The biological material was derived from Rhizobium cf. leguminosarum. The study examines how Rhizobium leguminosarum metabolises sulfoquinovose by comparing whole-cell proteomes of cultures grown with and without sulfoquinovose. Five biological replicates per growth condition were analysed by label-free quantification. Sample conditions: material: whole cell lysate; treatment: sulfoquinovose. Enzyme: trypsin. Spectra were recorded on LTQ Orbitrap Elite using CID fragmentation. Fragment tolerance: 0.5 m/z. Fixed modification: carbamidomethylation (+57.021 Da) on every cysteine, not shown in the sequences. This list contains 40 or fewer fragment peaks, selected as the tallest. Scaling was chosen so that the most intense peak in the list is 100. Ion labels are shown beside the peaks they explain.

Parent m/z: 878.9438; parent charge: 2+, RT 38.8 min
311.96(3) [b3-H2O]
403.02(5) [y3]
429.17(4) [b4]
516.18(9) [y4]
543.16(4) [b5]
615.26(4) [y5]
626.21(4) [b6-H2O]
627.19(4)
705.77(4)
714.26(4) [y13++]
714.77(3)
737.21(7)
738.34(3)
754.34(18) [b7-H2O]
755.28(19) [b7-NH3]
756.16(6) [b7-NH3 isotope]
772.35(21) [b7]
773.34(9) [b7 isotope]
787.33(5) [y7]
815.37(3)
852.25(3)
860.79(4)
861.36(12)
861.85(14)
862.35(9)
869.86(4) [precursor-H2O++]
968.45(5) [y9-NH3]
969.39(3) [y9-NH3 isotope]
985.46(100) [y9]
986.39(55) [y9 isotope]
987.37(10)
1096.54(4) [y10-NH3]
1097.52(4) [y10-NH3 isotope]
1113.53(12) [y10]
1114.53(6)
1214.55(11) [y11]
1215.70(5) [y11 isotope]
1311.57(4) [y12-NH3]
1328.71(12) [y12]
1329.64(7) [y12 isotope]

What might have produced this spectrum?
VTEVNTQPTGDVLNNR
Reliability: confident, 99%
Alternative assignments: none in contention

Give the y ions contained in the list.
y3, y4, y5, y7, y9, y10, y11, y12 and y13.

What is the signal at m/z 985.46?
The peak at m/z 985.46 belongs to y9, i.e. the last 9 residues (PTGDVLNNR), charge 1+.